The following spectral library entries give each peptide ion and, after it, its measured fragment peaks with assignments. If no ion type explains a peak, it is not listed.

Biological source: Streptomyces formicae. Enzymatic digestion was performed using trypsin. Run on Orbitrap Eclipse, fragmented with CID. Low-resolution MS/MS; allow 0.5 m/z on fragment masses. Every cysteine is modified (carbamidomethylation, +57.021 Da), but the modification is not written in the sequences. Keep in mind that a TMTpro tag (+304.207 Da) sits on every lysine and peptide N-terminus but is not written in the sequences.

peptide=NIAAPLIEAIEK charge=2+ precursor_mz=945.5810
419.25 13 [b1], 451.27 13 [y1], 504.36 6 [a2], 532.35 18 [b2], 562.34 3 [y2-H2O], 575.32 3 [a3]
580.34 14 [y2], 603.35 38 [b3], 604.33 2 [b3 iso1], 646.41 5 [a4], 674.43 70 [b4], 693.48 11 [y3]
764.47 16 [y4], 765.40 2 [y4 iso1], 875.40 2 [y5-H2O], 884.59 13 [b6], 893.52 18 [y5], 894.53 2 [y5 iso1]
997.67 14 [b7], 1006.58 8 [y6], 1126.63 16 [b8], 1127.54 3 [b8 iso1], 1197.68 12 [b9], 1216.74 100 [y8]
1217.80 14 [y8 iso1], 1287.75 27 [y9], 1310.82 17 [b10], 1311.79 3 [b10 iso1], 1358.80 31 [y10], 1439.82 18 [b11]
1440.93 4 [b11 iso1], 1471.83 12 [y11]
Est. probability: 99%

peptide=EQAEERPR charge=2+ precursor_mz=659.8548
272.21 12 [y2], 411.21 4 [y3-NH3], 428.26 18 [y3], 434.22 26 [b1], 435.15 5 [b1 iso1], 557.36 44 [y4]
558.24 5 [y4 iso1], 562.44 5 [b2], 633.33 15 [b3], 650.85 100 [precursor-H2O^2], 757.37 4 [y6], 762.42 46 [b4]
885.49 21 [y7], 891.49 39 [b5], 892.46 5 [b5 iso1], 1047.58 17 [b6], 1144.54 8 [b7]
Est. probability: 99%

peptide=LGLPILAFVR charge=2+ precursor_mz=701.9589
257.14 3 [y2-NH3], 390.26 13 [a1], 404.27 8 [y3-NH3], 418.27 41 [b1], 419.37 2 [b1 iso1], 421.29 3 [y3]
475.34 24 [b2], 492.34 7 [y4], 560.42 15 [a3], 588.41 68 [b3], 589.33 5 [b3 iso1], 605.36 3 [y5]
692.92 9 [precursor-H2O^2], 798.55 21 [b5], 815.55 74 [y7], 816.42 6 [y7 iso1], 883.65 2 [a6], 911.67 17 [b6]
928.55 12 [y8], 982.66 17 [b7], 985.61 100 [y9], 986.57 10 [y9 iso1], 1129.75 16 [b8], 1228.85 22 [b9]
1229.91 4 [b9 iso1]
Est. probability: 99%

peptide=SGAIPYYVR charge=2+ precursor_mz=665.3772
392.16 10 [b1], 420.15 8 [y3-NH3], 520.37 28 [b3], 521.50 7 [b3 iso1], 605.40 13 [a4], 633.37 100 [b4]
656.45 75 [precursor-H2O^2], 697.36 44 [y5], 810.41 7 [y6], 893.51 32 [b6], 894.44 9 [b6 iso1], 938.47 28 [y8]
1056.50 14 [b7], 1155.57 25 [b8]
Est. probability: 99%